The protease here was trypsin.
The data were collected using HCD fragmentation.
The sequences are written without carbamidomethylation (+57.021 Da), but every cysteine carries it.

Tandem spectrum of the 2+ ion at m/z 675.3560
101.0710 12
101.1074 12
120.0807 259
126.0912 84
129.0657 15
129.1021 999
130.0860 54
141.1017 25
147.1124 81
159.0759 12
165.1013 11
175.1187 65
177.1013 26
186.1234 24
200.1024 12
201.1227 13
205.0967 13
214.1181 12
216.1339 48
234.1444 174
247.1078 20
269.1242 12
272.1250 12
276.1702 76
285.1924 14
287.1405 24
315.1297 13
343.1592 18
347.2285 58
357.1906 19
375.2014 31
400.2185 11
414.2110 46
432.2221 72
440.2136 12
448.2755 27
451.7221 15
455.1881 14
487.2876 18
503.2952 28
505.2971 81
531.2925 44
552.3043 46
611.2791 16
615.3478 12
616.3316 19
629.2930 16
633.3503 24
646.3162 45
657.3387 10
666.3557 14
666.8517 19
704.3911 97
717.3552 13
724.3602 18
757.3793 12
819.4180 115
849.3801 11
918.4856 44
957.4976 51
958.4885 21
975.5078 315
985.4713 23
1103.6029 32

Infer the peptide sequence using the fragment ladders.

Neutral mass 1348.697 Da (precursor m/z 675.3560, 2+).

y series, C-terminal residue first, counted from water plus a proton (19.018):
y1 147.1124: +128.0946 = K
y2 234.1444: +87.0320 = S
y3 347.2285: +113.0841 = L/I
y4 448.2755: +101.0470 = T
y5 505.2971: +57.0216 = G
y6 633.3503: +128.0532 = Q
y7 704.3911: +71.0408 = A
y8 819.4180: +115.0269 = D
y9 918.4856: +99.0676 = V
y10 975.5078: +57.0222 = G
y11 1103.6029: +128.0951 = K
Remainder from the last y ion to MH+: 246.10 = possibly M(+15.99) + V (order not shown)

Series: b; read from: N-terminus; start: a proton (1.007):
b2 247.1078: +246.1005 = possibly M(+15.99) + V (order not shown)
b3 375.2014: +128.0936 = K
b4 432.2221: +57.0207 = G
b5 531.2925: +99.0704 = V
b6 646.3162: +115.0237 = D
b7 717.3552: +71.0390 = A

Partial sequence: <gap 246.1005>KGVDAQGTLSK. Mass does not tell L from I, so L stands for either.

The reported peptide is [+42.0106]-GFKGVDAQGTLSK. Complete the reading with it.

- [+42.0106]-GF: calculated 246.100, observed 246.1005
Calculated mass 1348.699 Da; observed 1348.697 Da.

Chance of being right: 99%
Matched peaks: Imm-Q = 101.0710, Imm-K = 101.1074, Imm-F = 120.0807, y1-18 = 129.1021, y1-17 = 130.0860, y1 = 147.1124, internal-GT = 159.0759, internal-KG = 186.1234, internal-AQ = 200.1024, internal-LS = 201.1227, y2-18 = 216.1339, y2 = 234.1444, b2 = 247.1078, internal-GVD = 272.1250, internal-FK = 276.1702, internal-KGV = 285.1924, internal-DAQ = 315.1297, internal-GVDA = 343.1592, y3 = 347.2285, b3-18 = 357.1906, b3 = 375.2014, internal-KGVD = 400.2185, b4-18 = 414.2110, b4 = 432.2221, y4 = 448.2755, b9^2 = 451.7221, y5-18 = 487.2876, a5 = 503.2952, y5 = 505.2971, b5 = 531.2925, y11^2 = 552.3043, y6-18 = 615.3478, y6-17 = 616.3316, b6-17 = 629.2930, y6 = 633.3503, b6 = 646.3162, p-18^2 = 666.3557, p-18^2 M+1 = 666.8517, y7 = 704.3911, b7 = 717.3552, y8 = 819.4180, y9 = 918.4856, y10-18 = 957.4976, y10-17 = 958.4885, y10 = 975.5078, b10-18 = 985.4713, y11 = 1103.6029